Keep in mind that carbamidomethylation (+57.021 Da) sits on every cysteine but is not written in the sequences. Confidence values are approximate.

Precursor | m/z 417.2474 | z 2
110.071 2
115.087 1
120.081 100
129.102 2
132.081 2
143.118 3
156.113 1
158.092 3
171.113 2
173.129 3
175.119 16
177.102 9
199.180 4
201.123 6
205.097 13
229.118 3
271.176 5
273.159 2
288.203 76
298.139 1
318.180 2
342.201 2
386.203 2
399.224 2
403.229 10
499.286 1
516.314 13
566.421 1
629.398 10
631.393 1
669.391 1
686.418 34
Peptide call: FGLLDLR - almost certain, 99%
Mods: none | Elemental formula: C39H64N10O10 | Calculated monoisotopic mass: 832.4807 Da | Precursor error: -0.5 ppm | Share of listed intensity explained: 94% | Bonds covered: 6 of 6 | Source protein: SFRICE_014040 (LOC118282123, A0A2H1X2K8) | Location: 418-424 | Protein's organism: Spodoptera frugiperda
Ions assigned:
120.081: imm. F
288.203: y2
686.418: y6
175.119: y1
205.097: b2
516.314: y4
403.229: y3
629.398: y5
177.102: a2
201.123: internal-LD-CO
271.176: y2-NH3
158.092: y1-NH3
143.118: internal-GL-CO
229.118: internal-LD
318.180: b3
171.113: internal-GL
386.203: y3-NH3
399.224: internal-GLLD
342.201: internal-LLD
499.286: y4-NH3
669.391: y6-NH3

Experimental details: The study's record names Spodoptera frugiperda and Trichoplusia ni. Recorded for this sample: strain: Sf21; material: cells; extract: tryptic peptides, high pH reversed-phase prefractionated; method: MaxQuant Andromeda peak list, HCD FTMS. The protein sample was treated with trypsin for digestion. Processing: isotope clusters collapsed and converted to charge 1; other peaks left as measured.